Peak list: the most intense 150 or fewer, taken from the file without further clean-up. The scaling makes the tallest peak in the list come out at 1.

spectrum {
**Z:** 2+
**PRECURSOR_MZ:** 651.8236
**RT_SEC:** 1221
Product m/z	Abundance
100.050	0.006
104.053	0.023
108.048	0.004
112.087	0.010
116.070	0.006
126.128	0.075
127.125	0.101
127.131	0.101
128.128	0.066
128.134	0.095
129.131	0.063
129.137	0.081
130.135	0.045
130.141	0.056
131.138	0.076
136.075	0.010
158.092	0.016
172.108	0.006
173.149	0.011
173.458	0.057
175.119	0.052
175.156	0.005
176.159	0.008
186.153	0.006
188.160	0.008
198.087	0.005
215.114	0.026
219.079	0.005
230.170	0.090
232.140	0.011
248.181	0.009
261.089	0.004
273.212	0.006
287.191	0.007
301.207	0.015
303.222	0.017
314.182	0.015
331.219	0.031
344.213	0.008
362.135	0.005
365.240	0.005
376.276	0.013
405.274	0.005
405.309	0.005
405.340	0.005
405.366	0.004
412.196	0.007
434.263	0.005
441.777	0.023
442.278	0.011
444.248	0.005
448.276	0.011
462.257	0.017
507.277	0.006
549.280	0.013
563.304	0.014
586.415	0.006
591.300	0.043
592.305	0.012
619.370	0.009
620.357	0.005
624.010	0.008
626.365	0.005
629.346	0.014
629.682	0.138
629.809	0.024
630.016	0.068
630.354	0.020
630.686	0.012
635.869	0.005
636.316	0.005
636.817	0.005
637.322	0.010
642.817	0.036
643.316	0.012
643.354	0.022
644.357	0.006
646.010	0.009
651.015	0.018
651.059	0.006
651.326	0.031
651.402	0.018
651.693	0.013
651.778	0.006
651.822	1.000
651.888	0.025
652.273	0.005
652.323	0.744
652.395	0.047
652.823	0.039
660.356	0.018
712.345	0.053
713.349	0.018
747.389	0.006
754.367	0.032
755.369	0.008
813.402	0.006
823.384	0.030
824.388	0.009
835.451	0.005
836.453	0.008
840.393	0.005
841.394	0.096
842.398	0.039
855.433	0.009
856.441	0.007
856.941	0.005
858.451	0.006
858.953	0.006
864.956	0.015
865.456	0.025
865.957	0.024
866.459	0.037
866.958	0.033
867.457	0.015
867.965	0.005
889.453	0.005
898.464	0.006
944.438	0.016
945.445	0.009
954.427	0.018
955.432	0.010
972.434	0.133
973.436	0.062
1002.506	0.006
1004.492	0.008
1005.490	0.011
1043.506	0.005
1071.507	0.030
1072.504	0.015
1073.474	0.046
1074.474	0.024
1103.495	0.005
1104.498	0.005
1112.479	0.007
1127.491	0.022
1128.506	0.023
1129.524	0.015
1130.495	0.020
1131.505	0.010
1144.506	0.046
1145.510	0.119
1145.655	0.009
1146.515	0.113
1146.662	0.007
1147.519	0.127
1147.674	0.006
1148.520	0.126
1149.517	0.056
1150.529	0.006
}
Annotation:
m/z 651.822: parent²⁺
m/z 652.323: parent²⁺ M+1
m/z 972.434: b6
m/z 127.131: tag reporter
m/z 127.125: tag reporter
m/z 841.394: b5
m/z 128.134: tag reporter
m/z 230.170: intact tag
m/z 129.137: tag reporter
m/z 131.138: tag reporter
m/z 126.128: tag reporter
m/z 128.128: tag reporter
m/z 129.131: tag reporter
m/z 973.436: b6 M+1
m/z 130.141: tag reporter
m/z 712.345: y6
m/z 175.119: y1
m/z 130.135: tag reporter
m/z 591.300: b3
m/z 652.823: parent²⁺ M+2
m/z 842.398: b5 M+1
m/z 642.817: parent-H2O²⁺
m/z 754.367: b4
m/z 331.219: b1
m/z 823.384: b5-H2O
m/z 1071.507: b7
m/z 215.114: y2-NH3
m/z 104.053: Imm-M
m/z 954.427: b6-H2O
m/z 713.349: y6 M+1
m/z 462.257: b2
m/z 303.222: a1
m/z 158.092: y1-NH3
m/z 944.438: a6
m/z 1072.504: b7 M+1
m/z 314.182: y3-NH3
m/z 563.304: a3
m/z 549.280: y5
m/z 592.305: b3 M+1
m/z 643.316: parent-H2O²⁺ M+1
m/z 232.140: y2
m/z 112.087: Imm-R-NH3
m/z 955.432: b6-H2O M+1
m/z 136.075: Imm-Y
m/z 824.388: b5-H2O M+1
m/z 945.445: a6 M+1
m/z 755.369: b4 M+1
m/z 412.196: y7-H2O²⁺
m/z 813.402: a5
m/z 1043.506: a7
m/z 434.263: a2
m/z 444.248: b2-H2O
Plausible peptides:
#1 [+229.1629]-TMEYSMVGR [0.99]
Molecular formula: C52[13C]4H92N13[15N]O17S2
Calculated mass: 1301.6311 Da
Measured neutral mass: 1301.633 Da
Order not shown by the fragments: none

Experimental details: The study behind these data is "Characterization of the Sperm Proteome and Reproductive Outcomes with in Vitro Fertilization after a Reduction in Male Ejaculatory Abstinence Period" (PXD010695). The biological material was derived from Homo sapiens. Experimental condition: material: sperm from semen; clinical group: normal. The proteins were cleaved with trypsin. Spectra were recorded on Orbitrap Fusion using HCD fragmentation.